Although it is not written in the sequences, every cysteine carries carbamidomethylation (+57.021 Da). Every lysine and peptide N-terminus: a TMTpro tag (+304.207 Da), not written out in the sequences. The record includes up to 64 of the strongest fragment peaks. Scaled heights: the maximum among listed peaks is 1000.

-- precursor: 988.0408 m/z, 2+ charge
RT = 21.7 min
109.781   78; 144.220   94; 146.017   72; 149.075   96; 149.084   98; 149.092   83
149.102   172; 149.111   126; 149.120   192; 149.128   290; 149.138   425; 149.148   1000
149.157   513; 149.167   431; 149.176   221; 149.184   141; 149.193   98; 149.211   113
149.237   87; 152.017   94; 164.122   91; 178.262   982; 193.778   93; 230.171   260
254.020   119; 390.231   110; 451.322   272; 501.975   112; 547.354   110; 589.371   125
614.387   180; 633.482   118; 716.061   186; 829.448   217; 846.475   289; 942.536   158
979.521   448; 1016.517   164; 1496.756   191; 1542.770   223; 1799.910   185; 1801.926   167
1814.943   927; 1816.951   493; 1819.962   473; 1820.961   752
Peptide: QRQEICQNYK
Posterior probability: 99%
Modifications: only the fixed ones; Backbone bonds with an ion: 5 of 9; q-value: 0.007; Order taken from the database: Q1-R2, Q3-E4, C6-N8
Ions assigned:
451.322 y1
589.371 b2
614.387 y2
829.448 b4-NH3
846.475 b4
942.536 b5-NH3
979.521 precursor-NH3(2+)
1016.517 y5

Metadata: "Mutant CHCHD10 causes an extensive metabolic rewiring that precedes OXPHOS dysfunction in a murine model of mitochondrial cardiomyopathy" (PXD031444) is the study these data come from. Biological source: Mus musculus. Conditions of this sample: material: heart. Proteolysis: trypsin. Instrument used: Orbitrap Fusion Lumos. Fragmentation used: HCD.